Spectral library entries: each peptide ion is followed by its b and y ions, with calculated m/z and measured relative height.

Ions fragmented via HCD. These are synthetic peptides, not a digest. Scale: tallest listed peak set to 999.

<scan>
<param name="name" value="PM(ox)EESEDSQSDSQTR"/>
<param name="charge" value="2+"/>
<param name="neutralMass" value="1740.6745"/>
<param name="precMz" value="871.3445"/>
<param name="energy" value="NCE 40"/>
<moz>175.12 245.10 276.17 374.14 404.23 411.19 491.26 503.18 606.28 693.32 821.37 834.28 908.41 1023.43 1152.48 1239.51 1368.55 1497.59</moz>
<h>186 830 125 338 65 69 999 188 170 341 212 67 970 540 266 652 340 472</h>
<annotation>"y1" "b2" "y2" "b3" "y3" "y7++" "y4" "b4" "y5" "y6" "y7" "b7" "y8" "y9" "y10" "y11" "y12" "y13"</annotation>
</scan>

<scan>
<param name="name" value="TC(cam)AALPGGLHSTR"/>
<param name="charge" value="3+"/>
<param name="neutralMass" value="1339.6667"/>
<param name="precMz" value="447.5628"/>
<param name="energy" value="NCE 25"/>
<moz>175.12 250.63 262.09 276.17 307.17 333.12 335.69 363.20 364.20 404.16 412.72 469.26 500.26 504.78 517.24 540.30 613.34 614.30 620.32 670.36 727.38 824.44 937.52</moz>
<h>5 19 171 4 3 37 12 27 25 33 999 196 51 85 4 259 17 41 29 19 56 316 6</h>
<annotation>"y1" "y4++" "b2" "y2" "y5++" "b3" "y6++" "y3" "y7++" "b4" "y8++" "y9++" "y4" "y10++" "b5" "y11++" "y5" "b6" "y12++" "y6" "y7" "y8" "y9"</annotation>
</scan>

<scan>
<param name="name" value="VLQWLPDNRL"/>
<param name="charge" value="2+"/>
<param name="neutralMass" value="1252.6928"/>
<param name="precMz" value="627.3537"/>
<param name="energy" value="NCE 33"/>
<moz>132.10 213.16 288.20 307.67 341.22 364.21 402.25 517.27 527.30 614.33 640.38 727.41 913.49 1041.55 1154.63</moz>
<h>3 134 7 74 205 9 396 42 59 999 23 348 533 183 16</h>
<annotation>"y1" "b2" "y2" "y5++" "b3" "y6++" "y3" "y4" "b4" "y5" "b5" "y6" "y7" "y8" "y9"</annotation>
</scan>